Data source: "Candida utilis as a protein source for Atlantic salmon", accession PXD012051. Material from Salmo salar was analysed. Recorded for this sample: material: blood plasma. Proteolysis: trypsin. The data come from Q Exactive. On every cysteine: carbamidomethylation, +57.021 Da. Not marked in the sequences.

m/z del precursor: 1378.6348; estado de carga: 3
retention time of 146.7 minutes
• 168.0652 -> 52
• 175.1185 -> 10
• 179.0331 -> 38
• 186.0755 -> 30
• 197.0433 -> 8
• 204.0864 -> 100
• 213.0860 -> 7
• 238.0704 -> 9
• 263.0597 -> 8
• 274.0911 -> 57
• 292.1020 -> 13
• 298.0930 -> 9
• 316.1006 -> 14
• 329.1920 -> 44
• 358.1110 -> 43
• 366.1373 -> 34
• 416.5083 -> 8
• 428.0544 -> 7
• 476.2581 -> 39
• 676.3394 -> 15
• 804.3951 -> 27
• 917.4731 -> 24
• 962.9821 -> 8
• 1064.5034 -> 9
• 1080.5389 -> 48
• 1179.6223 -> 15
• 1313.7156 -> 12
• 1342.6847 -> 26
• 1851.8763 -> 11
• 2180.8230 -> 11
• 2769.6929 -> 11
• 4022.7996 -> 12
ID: YQALM[+15.9949]DVNILEGPDFFDEDYTGNQYVYLQAEFPGR (confidence 90%)
Modifications: oxidation on M5 | Formula: C188H265N43O61S | Monoisotopic mass: 4132.8677 Da | Mass error: +3.6 ppm | Backbone bonds with an ion: 10 of 34 | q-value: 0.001 | Neutral mass: 4132.883 Da | Stretches of unproven order: Y1-L4, M5-I9, L10-Q24, A30-F32, P33-G34
Peak identities: y1 = 175.1185; y3 = 329.1920; b4 = 476.2581; y6 = 676.3394; y7 = 804.3951; y8 = 917.4731; b9 = 1064.5034; y9 = 1080.5389; y10 = 1179.6223; y11 = 1342.6847; b16-H2O = 1851.8763